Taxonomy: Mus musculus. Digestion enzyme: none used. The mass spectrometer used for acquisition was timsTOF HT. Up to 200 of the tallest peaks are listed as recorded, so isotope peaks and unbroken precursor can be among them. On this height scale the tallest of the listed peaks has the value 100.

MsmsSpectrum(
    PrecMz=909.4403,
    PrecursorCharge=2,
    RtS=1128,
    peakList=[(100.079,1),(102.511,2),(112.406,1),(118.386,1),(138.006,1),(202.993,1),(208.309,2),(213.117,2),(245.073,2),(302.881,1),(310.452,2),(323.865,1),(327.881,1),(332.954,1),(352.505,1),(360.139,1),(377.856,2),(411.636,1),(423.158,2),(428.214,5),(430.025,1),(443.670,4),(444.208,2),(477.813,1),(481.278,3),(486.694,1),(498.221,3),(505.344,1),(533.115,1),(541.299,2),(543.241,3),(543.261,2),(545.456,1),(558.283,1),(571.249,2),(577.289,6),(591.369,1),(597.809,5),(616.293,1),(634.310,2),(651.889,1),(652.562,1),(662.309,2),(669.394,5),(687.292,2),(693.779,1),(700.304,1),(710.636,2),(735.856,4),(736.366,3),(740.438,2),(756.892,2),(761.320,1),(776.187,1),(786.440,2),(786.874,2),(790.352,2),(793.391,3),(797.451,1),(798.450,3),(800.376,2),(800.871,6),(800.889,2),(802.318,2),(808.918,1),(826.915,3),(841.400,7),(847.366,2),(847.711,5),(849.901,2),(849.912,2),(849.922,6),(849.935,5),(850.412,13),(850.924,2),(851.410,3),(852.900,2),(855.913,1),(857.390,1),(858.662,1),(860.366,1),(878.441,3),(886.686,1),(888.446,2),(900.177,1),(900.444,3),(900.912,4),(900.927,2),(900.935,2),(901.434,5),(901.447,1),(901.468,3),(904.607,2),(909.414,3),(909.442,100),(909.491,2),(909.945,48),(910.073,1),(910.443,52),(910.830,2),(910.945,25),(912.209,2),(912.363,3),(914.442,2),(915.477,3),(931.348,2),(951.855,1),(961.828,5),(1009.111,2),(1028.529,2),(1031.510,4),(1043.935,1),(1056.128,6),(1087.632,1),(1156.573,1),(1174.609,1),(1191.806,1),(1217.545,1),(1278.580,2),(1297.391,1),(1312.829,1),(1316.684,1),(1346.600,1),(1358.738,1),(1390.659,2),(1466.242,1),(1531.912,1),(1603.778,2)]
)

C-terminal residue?
T, that is, threonine.

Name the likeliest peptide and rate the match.
(ac)-AGKELKQCQQQADEVT
Est. probability: 0.99
Also possible: none

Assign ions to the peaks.
428.214: b4 | 541.299: b5 | 634.310: b11-17^2 | 662.309: y6 | 669.394: b6 | 735.856: b13^2 | 790.352: y7 | 797.451: b7 | 800.376: b14^2 | 841.400: b15-17^2 | 849.912: b15^2 | 852.900: y15^2 | 900.444: b8 | 900.927: prec-17^2 | 909.442: prec^2 | 909.945: prec^2 isotope | 910.443: prec^2 2nd isotope | 910.945: prec^2 3rd isotope | 1028.529: b9 | 1156.573: b10 | 1390.659: y12

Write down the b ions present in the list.
b4, b5, b6, b7, b8, b9, b10, b13, b14 and b15.